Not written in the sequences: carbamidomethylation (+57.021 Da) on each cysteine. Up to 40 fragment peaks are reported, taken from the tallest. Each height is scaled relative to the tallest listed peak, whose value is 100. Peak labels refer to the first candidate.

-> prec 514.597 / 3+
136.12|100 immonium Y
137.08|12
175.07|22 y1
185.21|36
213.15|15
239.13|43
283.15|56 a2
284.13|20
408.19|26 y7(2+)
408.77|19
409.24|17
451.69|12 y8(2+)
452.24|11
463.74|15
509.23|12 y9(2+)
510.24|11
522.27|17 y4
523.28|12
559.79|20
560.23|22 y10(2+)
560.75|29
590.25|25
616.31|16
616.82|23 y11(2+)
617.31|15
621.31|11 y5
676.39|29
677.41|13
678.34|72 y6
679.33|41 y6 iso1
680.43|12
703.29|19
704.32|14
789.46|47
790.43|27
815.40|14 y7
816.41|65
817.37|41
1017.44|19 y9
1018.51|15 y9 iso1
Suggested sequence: YFLTDSHGVLYAR
Assignment confidence: almost certain
Molecular formula: C72H104N18O20
Intensity explained: 44%
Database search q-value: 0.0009
Measured neutral mass: 1540.769 Da

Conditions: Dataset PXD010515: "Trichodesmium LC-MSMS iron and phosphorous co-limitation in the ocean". Biological source: Trichodesmium erythraeum IMS101. Conditions of this sample: strain: IMS101. Digestion was done with trypsin. Source instrument: Orbitrap Fusion. Fragments were measured at unit resolution, so match them within 0.5 m/z.